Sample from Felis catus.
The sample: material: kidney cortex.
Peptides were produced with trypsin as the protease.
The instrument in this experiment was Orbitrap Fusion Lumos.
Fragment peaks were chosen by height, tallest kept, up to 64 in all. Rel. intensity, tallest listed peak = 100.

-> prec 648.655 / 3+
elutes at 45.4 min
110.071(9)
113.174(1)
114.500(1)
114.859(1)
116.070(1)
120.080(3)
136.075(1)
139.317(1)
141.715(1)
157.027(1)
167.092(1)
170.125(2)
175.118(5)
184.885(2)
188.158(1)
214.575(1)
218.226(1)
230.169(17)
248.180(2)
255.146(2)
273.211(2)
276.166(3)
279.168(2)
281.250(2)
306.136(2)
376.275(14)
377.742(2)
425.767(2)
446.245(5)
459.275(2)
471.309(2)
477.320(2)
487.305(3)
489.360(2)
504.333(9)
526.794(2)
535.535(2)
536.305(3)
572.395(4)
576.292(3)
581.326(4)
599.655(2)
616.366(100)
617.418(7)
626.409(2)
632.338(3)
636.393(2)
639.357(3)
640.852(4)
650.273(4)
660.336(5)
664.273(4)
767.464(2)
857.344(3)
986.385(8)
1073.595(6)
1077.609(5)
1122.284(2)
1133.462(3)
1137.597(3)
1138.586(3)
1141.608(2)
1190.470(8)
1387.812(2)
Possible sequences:
- (+229.16)-C(+57.02)YSC(+57.02)GEFGHIQK(+229.16) 0.99
Molecular formula: C79[13C]8H132N20[15N]2O24S2 | Calculated mass: 1942.9435 Da | Matched intensity: 29% | From protein: CCHC-type domain-containing protein (CNBP, A0ABI7WW37) | Location: 119-130 | Species: Felis catus | Precursor neutral mass: 1942.943 Da | Residues whose order the peaks leave open: C1-G5
Ion assignments: 110.071 -> immonium H, 120.080 -> immonium F, 136.075 -> immonium Y, 230.169 -> tag ion, 376.275 -> y_1, 377.742 -> y_4^2+, 487.305 -> y_2-NH3, 504.333 -> y_2, 617.418 -> y_3, 664.273 -> b_9^2+, 857.344 -> b_5, 986.385 -> b_6, 1133.462 -> b_7, 1190.470 -> b_8